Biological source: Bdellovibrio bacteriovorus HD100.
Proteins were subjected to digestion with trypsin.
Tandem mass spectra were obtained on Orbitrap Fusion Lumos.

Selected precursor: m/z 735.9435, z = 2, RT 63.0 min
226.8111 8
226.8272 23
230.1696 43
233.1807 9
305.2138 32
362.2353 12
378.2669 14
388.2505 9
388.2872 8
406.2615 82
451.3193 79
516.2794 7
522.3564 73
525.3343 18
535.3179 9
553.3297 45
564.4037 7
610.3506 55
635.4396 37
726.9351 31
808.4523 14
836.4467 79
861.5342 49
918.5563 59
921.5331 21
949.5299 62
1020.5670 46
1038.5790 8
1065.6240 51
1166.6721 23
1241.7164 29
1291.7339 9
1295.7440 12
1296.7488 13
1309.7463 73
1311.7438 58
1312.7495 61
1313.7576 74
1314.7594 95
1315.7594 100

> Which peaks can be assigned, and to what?
406.2615 b1
836.4467 b5
451.3193 y1
522.3564 y2
949.5299 b6
918.5563 y6
610.3506 b3
1065.6240 y7
861.5342 y5
1020.5670 b7
553.3297 b2
635.4396 y3
305.2138 whole tag
726.9351 prec-H2O²⁺
921.5331 a6
525.3343 a2
378.2669 a1
808.4523 a5
535.3179 b2-H2O

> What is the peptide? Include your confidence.
- [+304.2071]-TFGPEIAK[+304.2071], 99%

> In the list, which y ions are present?
y1, y2, y3, y5, y6 and y7.